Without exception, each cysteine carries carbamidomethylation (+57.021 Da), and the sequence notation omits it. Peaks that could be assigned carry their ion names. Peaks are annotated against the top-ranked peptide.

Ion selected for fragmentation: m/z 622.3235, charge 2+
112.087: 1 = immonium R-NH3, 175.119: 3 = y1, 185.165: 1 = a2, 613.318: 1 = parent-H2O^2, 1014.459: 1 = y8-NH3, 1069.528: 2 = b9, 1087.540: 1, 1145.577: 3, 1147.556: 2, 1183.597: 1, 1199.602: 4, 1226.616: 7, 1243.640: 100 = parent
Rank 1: VITKQEYANR with a sodium ion in place of a proton (+21.982 Da) (unlocalised)
Confidence in the match: 40%
Observed mass: 1242.632 Da

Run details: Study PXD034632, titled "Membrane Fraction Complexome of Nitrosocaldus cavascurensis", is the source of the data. Source organism: Candidatus Nitrosocaldus cavascurensis. The study investigates the subunit composition of the archaeal ammonia monooxygenase (AMO) complex using blue-native PAGE complexome profiling of membrane protein complexes. This dataset covers the thermophilic ammonia-oxidizing archaeon Nitrosocaldus cavascurensis, grown as a bioreactor batch culture; selected gel bands from one membrane preparation were analysed by mass spectrometry. Experimental condition: material: cell membrane fraction; medium: freshwater medium with 1 mM ammonium chloride and 1 mM pyruvate; setting: bioreactor batch culture at 68 °C, pH 7.0; extract: n-dodecyl-beta-D-maltoside solubilized membrane proteins, blue-native PAGE gel bands. The sample was digested using trypsin. Spectra from Q Exactive HF. Note that fragments of known charge are reported as if singly charged.